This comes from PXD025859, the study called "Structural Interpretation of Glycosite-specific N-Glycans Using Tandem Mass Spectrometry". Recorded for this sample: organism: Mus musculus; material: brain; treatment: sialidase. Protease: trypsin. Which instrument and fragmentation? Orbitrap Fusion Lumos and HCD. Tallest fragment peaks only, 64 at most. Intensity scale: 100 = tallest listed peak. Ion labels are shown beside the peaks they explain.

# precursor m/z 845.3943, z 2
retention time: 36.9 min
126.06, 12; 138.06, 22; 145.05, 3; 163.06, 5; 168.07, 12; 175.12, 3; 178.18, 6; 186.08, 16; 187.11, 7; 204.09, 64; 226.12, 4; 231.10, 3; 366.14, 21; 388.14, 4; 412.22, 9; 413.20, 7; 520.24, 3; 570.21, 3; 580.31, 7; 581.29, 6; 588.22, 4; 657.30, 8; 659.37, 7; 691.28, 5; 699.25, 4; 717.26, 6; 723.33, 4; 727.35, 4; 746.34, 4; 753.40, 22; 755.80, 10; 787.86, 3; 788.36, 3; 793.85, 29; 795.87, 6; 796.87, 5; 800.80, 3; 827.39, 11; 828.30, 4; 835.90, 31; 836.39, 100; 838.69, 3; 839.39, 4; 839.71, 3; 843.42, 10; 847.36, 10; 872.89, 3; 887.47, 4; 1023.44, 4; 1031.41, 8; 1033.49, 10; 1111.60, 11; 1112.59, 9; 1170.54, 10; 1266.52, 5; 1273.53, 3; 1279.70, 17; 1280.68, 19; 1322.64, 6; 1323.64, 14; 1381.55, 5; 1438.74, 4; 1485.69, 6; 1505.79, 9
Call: not identified